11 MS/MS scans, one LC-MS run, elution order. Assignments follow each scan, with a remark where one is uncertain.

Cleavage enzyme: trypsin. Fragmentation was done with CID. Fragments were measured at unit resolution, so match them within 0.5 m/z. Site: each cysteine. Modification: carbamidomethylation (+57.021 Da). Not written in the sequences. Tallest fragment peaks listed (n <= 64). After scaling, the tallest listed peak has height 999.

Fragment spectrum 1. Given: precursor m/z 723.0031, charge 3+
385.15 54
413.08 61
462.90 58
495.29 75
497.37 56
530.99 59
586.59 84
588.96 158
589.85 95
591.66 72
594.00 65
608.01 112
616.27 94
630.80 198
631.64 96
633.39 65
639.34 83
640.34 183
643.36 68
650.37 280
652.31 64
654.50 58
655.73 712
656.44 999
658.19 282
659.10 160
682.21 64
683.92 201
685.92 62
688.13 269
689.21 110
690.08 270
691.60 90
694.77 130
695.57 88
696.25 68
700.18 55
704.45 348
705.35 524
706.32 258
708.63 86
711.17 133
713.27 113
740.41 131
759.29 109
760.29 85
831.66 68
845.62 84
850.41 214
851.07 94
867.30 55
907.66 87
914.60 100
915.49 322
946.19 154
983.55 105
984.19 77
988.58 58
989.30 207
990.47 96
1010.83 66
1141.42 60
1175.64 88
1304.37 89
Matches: {"VTHETSAHEGQTEAPSIDEK at M+1": "moderate, 70%", "VTHETSAHEGQ[Deamidated]TEAPSIDEK": "very low, 15%"}
Deamidation and a 13C precursor both add about 1 Da.
Peak labels for the first candidate:
385.15 54 ?
413.08 61 ?
462.90 58 ?
495.29 75 y9^2
497.37 56 ?
530.99 59 ?
586.59 84 ?
588.96 158 ?
589.85 95 ?
591.66 72 ?
594.00 65 ?
608.01 112 ?
616.27 94 ?
630.80 198 b12-18^2 or b18^3
631.64 96 ?
633.39 65 ?
639.34 83 ?
640.34 183 ?
643.36 68 y12-18^2
650.37 280 ?
652.31 64 y12^2
654.50 58 ?
655.73 712 ?
656.44 999 y18^3
658.19 282 ?
659.10 160 ?
682.21 64 ?
683.92 201 ?
685.92 62 ?
688.13 269 y6
689.21 110 y6 M+1
690.08 270 ?
691.60 90 ?
694.77 130 ?
695.57 88 ?
696.25 68 ?
700.18 55 ?
704.45 348 b13^2
705.35 524 ?
706.32 258 ?
708.63 86 ?
711.17 133 ?
713.27 113 ?
740.41 131 ?
759.29 109 y7
760.29 85 ?
831.66 68 b16^2
845.62 84 ?
850.41 214 y16^2
851.07 94 ?
867.30 55 ?
907.66 87 ?
914.60 100 ?
915.49 322 ?
946.19 154 b18^2
983.55 105 y18^2
984.19 77 ?
988.58 58 ?
989.30 207 y9
990.47 96 y9 M+1
1010.83 66 ?
1141.42 60 ?
1175.64 88 ?
1304.37 89 ?

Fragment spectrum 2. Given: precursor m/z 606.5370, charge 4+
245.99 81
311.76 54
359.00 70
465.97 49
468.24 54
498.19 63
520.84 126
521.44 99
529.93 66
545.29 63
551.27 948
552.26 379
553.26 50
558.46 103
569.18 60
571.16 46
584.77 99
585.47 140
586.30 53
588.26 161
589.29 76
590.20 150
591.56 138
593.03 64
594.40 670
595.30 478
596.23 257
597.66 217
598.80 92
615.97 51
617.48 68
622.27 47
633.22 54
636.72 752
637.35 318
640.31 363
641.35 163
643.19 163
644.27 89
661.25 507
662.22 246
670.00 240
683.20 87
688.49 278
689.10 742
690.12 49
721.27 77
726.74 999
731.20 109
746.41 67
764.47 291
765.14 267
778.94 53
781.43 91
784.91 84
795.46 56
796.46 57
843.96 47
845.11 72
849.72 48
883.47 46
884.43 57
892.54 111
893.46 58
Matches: unknown

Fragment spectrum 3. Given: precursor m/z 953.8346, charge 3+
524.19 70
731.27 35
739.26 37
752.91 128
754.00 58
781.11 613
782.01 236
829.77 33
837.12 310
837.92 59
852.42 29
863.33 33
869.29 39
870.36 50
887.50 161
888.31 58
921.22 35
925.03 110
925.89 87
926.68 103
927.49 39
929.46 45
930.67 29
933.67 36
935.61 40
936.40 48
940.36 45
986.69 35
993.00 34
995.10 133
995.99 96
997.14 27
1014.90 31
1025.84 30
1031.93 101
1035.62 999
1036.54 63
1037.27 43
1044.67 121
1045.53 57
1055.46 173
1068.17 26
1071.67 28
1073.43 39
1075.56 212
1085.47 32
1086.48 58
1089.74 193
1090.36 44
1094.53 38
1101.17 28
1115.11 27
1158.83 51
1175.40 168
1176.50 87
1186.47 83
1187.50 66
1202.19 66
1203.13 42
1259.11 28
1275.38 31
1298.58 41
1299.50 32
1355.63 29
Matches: {"LSAAISEVVSQ[Deamidated]TPAPSTHAAAPLPGTEQK": "low, 55%", "LSAAISEVVSQTPAPSTHAAAPLPGTEQK at M+1": "very low, 30%"}
Deamidation and a 13C precursor both add about 1 Da.
Peak labels for the first candidate:
524.19 70 ?
731.27 35 ?
739.26 37 ?
752.91 128 y15^2
754.00 58 ?
781.11 613 ?
782.01 236 ?
829.77 33 ?
837.12 310 y17^2
837.92 59 ?
852.42 29 ?
863.33 33 ?
869.29 39 ?
870.36 50 b9
887.50 161 y18^2 or y27^3
888.31 58 ?
921.22 35 ?
925.03 110 b19^2
925.89 87 ?
926.68 103 ?
927.49 39 ?
929.46 45 ?
930.67 29 ?
933.67 36 ?
935.61 40 ?
936.40 48 ?
940.36 45 y9
986.69 35 ?
993.00 34 ?
995.10 133 ?
995.99 96 ?
997.14 27 ?
1014.90 31 ?
1025.84 30 ?
1031.93 101 ?
1035.62 999 b22-18^2
1036.54 63 ?
1037.27 43 ?
1044.67 121 b22^2
1045.53 57 ?
1055.46 173 ?
1068.17 26 ?
1071.67 28 ?
1073.43 39 ?
1075.56 212 ?
1085.47 32 ?
1086.48 58 b11
1089.74 193 ?
1090.36 44 ?
1094.53 38 y22^2
1101.17 28 b23^2
1115.11 27 ?
1158.83 51 ?
1175.40 168 ?
1176.50 87 ?
1186.47 83 ?
1187.50 66 ?
1202.19 66 ?
1203.13 42 ?
1259.11 28 y25^2
1275.38 31 ?
1298.58 41 ?
1299.50 32 ?
1355.63 29 b14

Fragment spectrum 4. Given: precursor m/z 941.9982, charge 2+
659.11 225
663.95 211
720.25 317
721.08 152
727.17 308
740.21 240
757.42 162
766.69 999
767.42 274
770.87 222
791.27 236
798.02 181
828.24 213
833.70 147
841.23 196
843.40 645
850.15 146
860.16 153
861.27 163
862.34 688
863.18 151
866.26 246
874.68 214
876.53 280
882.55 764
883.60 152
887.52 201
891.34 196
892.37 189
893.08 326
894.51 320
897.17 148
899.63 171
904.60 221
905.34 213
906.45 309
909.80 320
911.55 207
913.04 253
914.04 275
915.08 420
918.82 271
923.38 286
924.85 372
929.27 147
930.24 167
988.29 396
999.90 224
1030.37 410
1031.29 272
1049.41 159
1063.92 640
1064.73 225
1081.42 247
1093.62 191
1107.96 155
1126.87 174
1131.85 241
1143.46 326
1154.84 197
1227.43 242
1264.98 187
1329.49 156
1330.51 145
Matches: {"IVEIVDAITTTAQSHQ[Deamidated]R": "very low, 25%", "IVEIVDAITTTAQ[Deamidated]SHQR": "very low, 20%"}
Same sequence; the site is what is uncertain.
Peak labels for the first candidate:
659.11 225 ?
663.95 211 ?
720.25 317 ?
721.08 152 ?
727.17 308 y6
740.21 240 b7
757.42 162 ?
766.69 999 ?
767.42 274 ?
770.87 222 ?
791.27 236 ?
798.02 181 ?
828.24 213 y7
833.70 147 ?
841.23 196 ?
843.40 645 ?
850.15 146 ?
860.16 153 ?
861.27 163 ?
862.34 688 ?
863.18 151 ?
866.26 246 ?
874.68 214 ?
876.53 280 ?
882.55 764 ?
883.60 152 ?
887.52 201 ?
891.34 196 ?
892.37 189 ?
893.08 326 ?
894.51 320 ?
897.17 148 ?
899.63 171 ?
904.60 221 ?
905.34 213 ?
906.45 309 ?
909.80 320 ?
911.55 207 ?
913.04 253 ?
914.04 275 ?
915.08 420 ?
918.82 271 ?
923.38 286 ?
924.85 372 ?
929.27 147 y8
930.24 167 ?
988.29 396 ?
999.90 224 ?
1030.37 410 y9
1031.29 272 y9 M+1
1049.41 159 ?
1063.92 640 ?
1064.73 225 ?
1081.42 247 ?
1093.62 191 ?
1107.96 155 ?
1126.87 174 ?
1131.85 241 ?
1143.46 326 y10
1154.84 197 ?
1227.43 242 b12
1264.98 187 ?
1329.49 156 y12
1330.51 145 y12 M+1

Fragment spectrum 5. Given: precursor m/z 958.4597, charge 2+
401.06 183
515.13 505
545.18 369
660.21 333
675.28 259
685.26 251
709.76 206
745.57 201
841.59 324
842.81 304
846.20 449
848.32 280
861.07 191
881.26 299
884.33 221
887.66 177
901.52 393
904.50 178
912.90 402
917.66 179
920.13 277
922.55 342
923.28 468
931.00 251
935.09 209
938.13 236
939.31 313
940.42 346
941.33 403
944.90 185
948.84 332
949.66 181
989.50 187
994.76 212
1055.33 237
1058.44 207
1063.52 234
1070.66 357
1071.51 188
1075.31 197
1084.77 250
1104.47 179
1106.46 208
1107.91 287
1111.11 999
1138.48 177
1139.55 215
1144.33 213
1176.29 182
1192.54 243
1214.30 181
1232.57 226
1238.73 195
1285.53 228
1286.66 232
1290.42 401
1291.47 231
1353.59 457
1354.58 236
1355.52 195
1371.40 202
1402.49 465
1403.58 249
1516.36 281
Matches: no peptide assigned

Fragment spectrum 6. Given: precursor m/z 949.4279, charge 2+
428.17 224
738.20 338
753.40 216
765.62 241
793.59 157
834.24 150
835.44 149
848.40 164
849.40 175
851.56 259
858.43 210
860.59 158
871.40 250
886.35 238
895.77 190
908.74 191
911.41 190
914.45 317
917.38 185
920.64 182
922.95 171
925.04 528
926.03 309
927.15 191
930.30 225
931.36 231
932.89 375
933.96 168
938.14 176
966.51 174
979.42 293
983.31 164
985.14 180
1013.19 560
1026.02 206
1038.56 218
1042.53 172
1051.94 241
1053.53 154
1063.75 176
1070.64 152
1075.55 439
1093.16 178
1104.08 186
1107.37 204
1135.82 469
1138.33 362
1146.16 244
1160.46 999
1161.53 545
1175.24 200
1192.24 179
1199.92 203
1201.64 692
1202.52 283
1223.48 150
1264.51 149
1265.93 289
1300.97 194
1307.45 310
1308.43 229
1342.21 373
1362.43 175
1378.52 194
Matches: {"N[Deamidated]M[Oxidation]WAAFPPDVGGNVDYK": "very low, 25%"}
Peak labels:
428.17 224 ?
738.20 338 b6
753.40 216 ?
765.62 241 ?
793.59 157 ?
834.24 150 ?
835.44 149 ?
848.40 164 ?
849.40 175 ?
851.56 259 ?
858.43 210 ?
860.59 158 ?
871.40 250 ?
886.35 238 ?
895.77 190 ?
908.74 191 ?
911.41 190 ?
914.45 317 ?
917.38 185 ?
920.64 182 ?
922.95 171 ?
925.04 528 ?
926.03 309 ?
927.15 191 ?
930.30 225 ?
931.36 231 ?
932.89 375 ?
933.96 168 ?
938.14 176 ?
966.51 174 y9
979.42 293 ?
983.31 164 ?
985.14 180 ?
1013.19 560 ?
1026.02 206 ?
1038.56 218 ?
1042.53 172 ?
1051.94 241 ?
1053.53 154 ?
1063.75 176 ?
1070.64 152 ?
1075.55 439 ?
1093.16 178 ?
1104.08 186 ?
1107.37 204 ?
1135.82 469 ?
1138.33 362 ?
1146.16 244 ?
1160.46 999 y11
1161.53 545 y11 M+1
1175.24 200 ?
1192.24 179 ?
1199.92 203 ?
1201.64 692 ?
1202.52 283 ?
1223.48 150 ?
1264.51 149 ?
1265.93 289 ?
1300.97 194 ?
1307.45 310 y12
1308.43 229 y12 M+1
1342.21 373 ?
1362.43 175 ?
1378.52 194 y13

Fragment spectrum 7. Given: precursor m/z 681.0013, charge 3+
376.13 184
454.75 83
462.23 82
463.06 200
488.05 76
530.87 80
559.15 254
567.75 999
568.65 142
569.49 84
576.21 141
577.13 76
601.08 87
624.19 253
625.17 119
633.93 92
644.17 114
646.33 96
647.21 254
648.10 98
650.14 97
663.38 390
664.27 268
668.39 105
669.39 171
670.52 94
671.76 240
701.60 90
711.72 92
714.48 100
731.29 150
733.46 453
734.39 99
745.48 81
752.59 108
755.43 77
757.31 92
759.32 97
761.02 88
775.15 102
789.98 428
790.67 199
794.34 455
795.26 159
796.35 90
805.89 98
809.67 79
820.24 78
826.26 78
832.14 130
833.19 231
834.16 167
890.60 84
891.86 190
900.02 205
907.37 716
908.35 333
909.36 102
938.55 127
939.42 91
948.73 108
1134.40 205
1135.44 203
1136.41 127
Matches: {"IEFEQFLPMMQAISNN[Deamidated]K": "low, 50%", "IEFEQFLPMMQAISN[Deamidated]NK": "low, 40%"}
Same sequence; the site is what is uncertain.
Peak labels for the first candidate:
376.13 184 y3
454.75 83 ?
462.23 82 ?
463.06 200 y4
488.05 76 ?
530.87 80 ?
559.15 254 ?
567.75 999 y10^2
568.65 142 ?
569.49 84 ?
576.21 141 y5
577.13 76 ?
601.08 87 ?
624.19 253 y11^2
625.17 119 ?
633.93 92 b10^2
644.17 114 ?
646.33 96 ?
647.21 254 y6 or b5
648.10 98 ?
650.14 97 ?
663.38 390 ?
664.27 268 ?
668.39 105 ?
669.39 171 ?
670.52 94 ?
671.76 240 ?
701.60 90 ?
711.72 92 ?
714.48 100 ?
731.29 150 ?
733.46 453 b12^2
734.39 99 ?
745.48 81 ?
752.59 108 ?
755.43 77 ?
757.31 92 y7-18
759.32 97 ?
761.02 88 ?
775.15 102 ?
789.98 428 b13^2
790.67 199 ?
794.34 455 b6
795.26 159 b6 M+1
796.35 90 ?
805.89 98 ?
809.67 79 ?
820.24 78 ?
826.26 78 y14^2
832.14 130 ?
833.19 231 ?
834.16 167 ?
890.60 84 b15^2
891.86 190 ?
900.02 205 y15^2
907.37 716 b7
908.35 333 b7 M+1
909.36 102 ?
938.55 127 ?
939.42 91 ?
948.73 108 ?
1134.40 205 y10
1135.44 203 ?
1136.41 127 ?

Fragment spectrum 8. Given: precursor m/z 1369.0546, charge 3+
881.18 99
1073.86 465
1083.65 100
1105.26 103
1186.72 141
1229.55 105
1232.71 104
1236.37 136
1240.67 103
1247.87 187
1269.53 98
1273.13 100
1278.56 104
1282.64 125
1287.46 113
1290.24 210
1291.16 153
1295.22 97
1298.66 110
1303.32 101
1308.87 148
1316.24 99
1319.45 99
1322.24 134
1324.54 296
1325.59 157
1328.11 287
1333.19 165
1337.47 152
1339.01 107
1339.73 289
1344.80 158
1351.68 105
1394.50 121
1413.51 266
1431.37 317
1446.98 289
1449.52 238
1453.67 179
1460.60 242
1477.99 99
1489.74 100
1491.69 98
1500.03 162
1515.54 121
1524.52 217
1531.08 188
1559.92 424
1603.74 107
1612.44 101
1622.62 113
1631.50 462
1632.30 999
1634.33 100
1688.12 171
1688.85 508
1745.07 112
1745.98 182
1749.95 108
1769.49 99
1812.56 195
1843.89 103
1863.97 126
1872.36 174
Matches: {"SFQGPVLIGSAQGGVN[Deamidated]IEDVAAENPEAIVKEPIDIVEGIK at M+1": "low, 40%", "SFQGPVLIGSAQ[Deamidated]GGVNIEDVAAENPEAIVKEPIDIVEGIK at M+1": "very low, 25%", "SFQGPVLIGSAQ[Deamidated]GGVN[Deamidated]IEDVAAENPEAIVKEPIDIVEGIK": "very low, 10%", "SFQGPVLIGSAQ[Deamidated]GGVNIEDVAAEN[Deamidated]PEAIVKEPIDIVEGIK": "very low, 5%"}
Peak labels for the first candidate:
881.18 99 ?
1073.86 465 ?
1083.65 100 ?
1105.26 103 ?
1186.72 141 ?
1229.55 105 ?
1232.71 104 ?
1236.37 136 ?
1240.67 103 y11
1247.87 187 ?
1269.53 98 ?
1273.13 100 ?
1278.56 104 ?
1282.64 125 ?
1287.46 113 ?
1290.24 210 ?
1291.16 153 ?
1295.22 97 ?
1298.66 110 ?
1303.32 101 ?
1308.87 148 ?
1316.24 99 ?
1319.45 99 ?
1322.24 134 ?
1324.54 296 ?
1325.59 157 ?
1328.11 287 ?
1333.19 165 ?
1337.47 152 ?
1339.01 107 ?
1339.73 289 y12
1344.80 158 ?
1351.68 105 ?
1394.50 121 ?
1413.51 266 ?
1431.37 317 y27^2
1446.98 289 ?
1449.52 238 ?
1453.67 179 ?
1460.60 242 y28^2
1477.99 99 ?
1489.74 100 ?
1491.69 98 ?
1500.03 162 ?
1515.54 121 ?
1524.52 217 y29^2
1531.08 188 ?
1559.92 424 y30^2
1603.74 107 y31^2
1612.44 101 ?
1622.62 113 ?
1631.50 462 ?
1632.30 999 y32^2
1634.33 100 ?
1688.12 171 ?
1688.85 508 y33^2
1745.07 112 y34^2
1745.98 182 ?
1749.95 108 y16
1769.49 99 ?
1812.56 195 ?
1843.89 103 ?
1863.97 126 y17
1872.36 174 ?

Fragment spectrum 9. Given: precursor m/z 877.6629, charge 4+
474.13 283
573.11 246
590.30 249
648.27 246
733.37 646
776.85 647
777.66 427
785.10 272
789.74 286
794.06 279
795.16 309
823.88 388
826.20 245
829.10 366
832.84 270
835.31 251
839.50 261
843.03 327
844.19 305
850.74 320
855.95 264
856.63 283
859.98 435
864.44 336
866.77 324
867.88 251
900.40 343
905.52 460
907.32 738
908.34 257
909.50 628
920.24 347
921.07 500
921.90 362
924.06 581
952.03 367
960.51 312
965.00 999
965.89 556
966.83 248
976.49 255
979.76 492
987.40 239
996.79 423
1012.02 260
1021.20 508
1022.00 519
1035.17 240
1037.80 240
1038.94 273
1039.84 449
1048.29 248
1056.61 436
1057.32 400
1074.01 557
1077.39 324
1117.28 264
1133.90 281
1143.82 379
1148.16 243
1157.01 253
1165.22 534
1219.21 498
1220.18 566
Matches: {"IEFEQFLPMMQAISNN[Deamidated]KDQGGYEDFVEGLR at M+1": "low, 55%", "IEFEQFLPMMQAISN[Deamidated]NKDQGGYEDFVEGLR at M+1": "very low, 20%", "IEFEQFLPMMQAISN[Deamidated]NKDQ[Deamidated]GGYEDFVEGLR": "very low, 5%"}
Peak labels for the first candidate:
474.13 283 y4
573.11 246 y5
590.30 249 ?
648.27 246 ?
733.37 646 ?
776.85 647 ?
777.66 427 ?
785.10 272 ?
789.74 286 ?
794.06 279 ?
795.16 309 ?
823.88 388 ?
826.20 245 ?
829.10 366 ?
832.84 270 ?
835.31 251 y7 or y22^3
839.50 261 ?
843.03 327 ?
844.19 305 ?
850.74 320 ?
855.95 264 ?
856.63 283 ?
859.98 435 ?
864.44 336 y15^2
866.77 324 ?
867.88 251 ?
900.40 343 ?
905.52 460 ?
907.32 738 b7
908.34 257 b7 M+1
909.50 628 ?
920.24 347 ?
921.07 500 ?
921.90 362 ?
924.06 581 ?
952.03 367 ?
960.51 312 ?
965.00 999 y17^2
965.89 556 ?
966.83 248 ?
976.49 255 a8
979.76 492 ?
987.40 239 b8-17
996.79 423 ?
1012.02 260 b17^2
1021.20 508 ?
1022.00 519 ?
1035.17 240 ?
1037.80 240 ?
1038.94 273 ?
1039.84 449 ?
1048.29 248 ?
1056.61 436 ?
1057.32 400 y19^2
1074.01 557 ?
1077.39 324 ?
1117.28 264 ?
1133.90 281 b19^2
1143.82 379 ?
1148.16 243 ?
1157.01 253 ?
1165.22 534 ?
1219.21 498 ?
1220.18 566 ?

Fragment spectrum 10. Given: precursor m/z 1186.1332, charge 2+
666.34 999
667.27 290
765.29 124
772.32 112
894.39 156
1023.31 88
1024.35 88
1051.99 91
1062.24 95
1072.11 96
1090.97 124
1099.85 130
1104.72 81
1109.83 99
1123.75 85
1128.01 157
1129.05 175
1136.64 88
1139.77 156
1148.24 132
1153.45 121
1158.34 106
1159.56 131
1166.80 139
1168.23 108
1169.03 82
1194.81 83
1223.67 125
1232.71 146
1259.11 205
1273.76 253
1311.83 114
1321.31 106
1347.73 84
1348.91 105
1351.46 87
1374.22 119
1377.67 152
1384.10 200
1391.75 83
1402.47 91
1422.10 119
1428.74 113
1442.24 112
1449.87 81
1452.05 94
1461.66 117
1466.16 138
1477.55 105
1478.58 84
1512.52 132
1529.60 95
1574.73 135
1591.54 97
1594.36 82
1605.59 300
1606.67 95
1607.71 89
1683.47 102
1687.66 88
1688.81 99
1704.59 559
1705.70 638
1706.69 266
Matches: {"LLFLFLEDNELEEVPSPLPR at M+1": "low, 60%", "LLFLFLEDN[Deamidated]ELEEVPSPLPR": "very low, 10%"}
Deamidation and a 13C precursor both add about 1 Da.
Peak labels for the first candidate:
666.34 999 y6
667.27 290 y6 M+1
765.29 124 y7
772.32 112 ?
894.39 156 y8
1023.31 88 y9
1024.35 88 ?
1051.99 91 ?
1062.24 95 ?
1072.11 96 ?
1090.97 124 ?
1099.85 130 ?
1104.72 81 ?
1109.83 99 ?
1123.75 85 ?
1128.01 157 ?
1129.05 175 y19^2
1136.64 88 y10
1139.77 156 ?
1148.24 132 ?
1153.45 121 ?
1158.34 106 ?
1159.56 131 ?
1166.80 139 ?
1168.23 108 ?
1169.03 82 ?
1194.81 83 ?
1223.67 125 ?
1232.71 146 ?
1259.11 205 ?
1273.76 253 ?
1311.83 114 ?
1321.31 106 ?
1347.73 84 b11
1348.91 105 ?
1351.46 87 ?
1374.22 119 ?
1377.67 152 ?
1384.10 200 ?
1391.75 83 ?
1402.47 91 ?
1422.10 119 ?
1428.74 113 ?
1442.24 112 ?
1449.87 81 ?
1452.05 94 ?
1461.66 117 ?
1466.16 138 ?
1477.55 105 y13-17
1478.58 84 y13-17 M+1
1512.52 132 ?
1529.60 95 ?
1574.73 135 ?
1591.54 97 ?
1594.36 82 ?
1605.59 300 b13
1606.67 95 b13 M+1
1607.71 89 ?
1683.47 102 ?
1687.66 88 b14-17
1688.81 99 b14-17 M+1
1704.59 559 b14
1705.70 638 b14 M+1
1706.69 266 ?

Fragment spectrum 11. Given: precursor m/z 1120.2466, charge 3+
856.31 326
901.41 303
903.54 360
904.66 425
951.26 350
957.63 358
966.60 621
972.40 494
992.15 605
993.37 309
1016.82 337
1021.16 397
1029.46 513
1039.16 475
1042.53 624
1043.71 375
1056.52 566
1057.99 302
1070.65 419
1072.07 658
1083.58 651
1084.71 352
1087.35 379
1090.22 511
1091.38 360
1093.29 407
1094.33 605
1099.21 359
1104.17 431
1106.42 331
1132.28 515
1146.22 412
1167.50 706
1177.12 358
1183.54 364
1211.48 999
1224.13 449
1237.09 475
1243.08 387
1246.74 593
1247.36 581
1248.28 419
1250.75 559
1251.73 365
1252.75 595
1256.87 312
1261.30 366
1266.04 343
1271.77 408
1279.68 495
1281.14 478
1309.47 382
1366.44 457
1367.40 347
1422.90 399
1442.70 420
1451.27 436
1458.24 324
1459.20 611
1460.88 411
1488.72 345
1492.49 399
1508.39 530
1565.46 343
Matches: {"AAQKLGRPSLSSEVGVIICDISNPASLDEMAK at M+2": "very low, 35%"}
Peak labels:
856.31 326 ?
901.41 303 ?
903.54 360 ?
904.66 425 ?
951.26 350 ?
957.63 358 ?
966.60 621 ?
972.40 494 ?
992.15 605 ?
993.37 309 ?
1016.82 337 y19^2
1021.16 397 ?
1029.46 513 ?
1039.16 475 ?
1042.53 624 ?
1043.71 375 ?
1056.52 566 ?
1057.99 302 ?
1070.65 419 ?
1072.07 658 ?
1083.58 651 ?
1084.71 352 ?
1087.35 379 ?
1090.22 511 ?
1091.38 360 ?
1093.29 407 ?
1094.33 605 ?
1099.21 359 ?
1104.17 431 ?
1106.42 331 ?
1132.28 515 ?
1146.22 412 ?
1167.50 706 ?
1177.12 358 ?
1183.54 364 ?
1211.48 999 ?
1224.13 449 ?
1237.09 475 ?
1243.08 387 ?
1246.74 593 ?
1247.36 581 b24^2
1248.28 419 ?
1250.75 559 ?
1251.73 365 ?
1252.75 595 ?
1256.87 312 ?
1261.30 366 ?
1266.04 343 ?
1271.77 408 ?
1279.68 495 ?
1281.14 478 ?
1309.47 382 ?
1366.44 457 ?
1367.40 347 ?
1422.90 399 ?
1442.70 420 ?
1451.27 436 ?
1458.24 324 ?
1459.20 611 ?
1460.88 411 ?
1488.72 345 ?
1492.49 399 ?
1508.39 530 ?
1565.46 343 ?